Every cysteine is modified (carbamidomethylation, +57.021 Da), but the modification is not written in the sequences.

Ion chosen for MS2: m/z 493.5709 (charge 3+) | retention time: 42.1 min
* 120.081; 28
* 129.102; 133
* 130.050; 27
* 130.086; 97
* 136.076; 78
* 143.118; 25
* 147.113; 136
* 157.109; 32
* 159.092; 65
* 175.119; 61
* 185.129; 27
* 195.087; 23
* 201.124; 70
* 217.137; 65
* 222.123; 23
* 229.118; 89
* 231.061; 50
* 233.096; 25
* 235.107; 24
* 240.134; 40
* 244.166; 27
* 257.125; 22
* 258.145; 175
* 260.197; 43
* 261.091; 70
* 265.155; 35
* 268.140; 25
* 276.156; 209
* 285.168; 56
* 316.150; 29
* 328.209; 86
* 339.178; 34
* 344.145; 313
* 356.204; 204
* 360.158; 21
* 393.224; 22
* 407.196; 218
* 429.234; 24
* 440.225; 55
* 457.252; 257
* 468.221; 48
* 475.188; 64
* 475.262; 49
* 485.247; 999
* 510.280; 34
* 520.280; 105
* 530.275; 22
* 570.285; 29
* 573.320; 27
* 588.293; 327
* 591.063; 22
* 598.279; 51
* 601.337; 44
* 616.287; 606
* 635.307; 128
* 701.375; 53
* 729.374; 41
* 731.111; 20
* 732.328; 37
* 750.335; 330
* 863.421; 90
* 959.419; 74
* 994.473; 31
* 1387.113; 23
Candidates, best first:
* RQAEMLDDLMEK (near certain)
Mods: none; Chemical formula: C60H103N17O22S2; Precursor error: +0.3 ppm; Share of listed intensity explained: 83%; Bonds covered: 10 of 11; Protein match: Adenylate kinase 2, mitochondrial (AK2, P54819); Position in protein: 106-117
Peak identities: b4 485.247, b5 616.287, y6 750.335, a5 588.293, int LDD 344.145, a4 457.252, y3 407.196, y2 276.156, b3 356.204, y2-H2O 258.145, y1 147.113, y1-H2O 129.102, y5 635.307, y4 520.280, y1-NH3 130.086, y7 863.421, int LD 229.118, a3 328.209, b8 959.419, int EM 261.091, int LD-CO 201.124, int MLDD 475.188, b2 285.168, a6 701.375, b5-H2O 598.279, int DD 231.061, b4-NH3 468.221, b6 729.374, y6-H2O 732.328, b3-NH3 339.178, int EM-CO 233.096, b2-NH3 268.140, int MLD 360.158

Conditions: This sample is of Homo sapiens origin. The sample: clinical group: histologically normal; time: adult; material: monocytes; extract: basic reversed-phase peptide fractionation; method: basic reversed-phase fractionation, LTQ Orbitrap Elite; fraction: 23. Method used for fragmentation: HCD.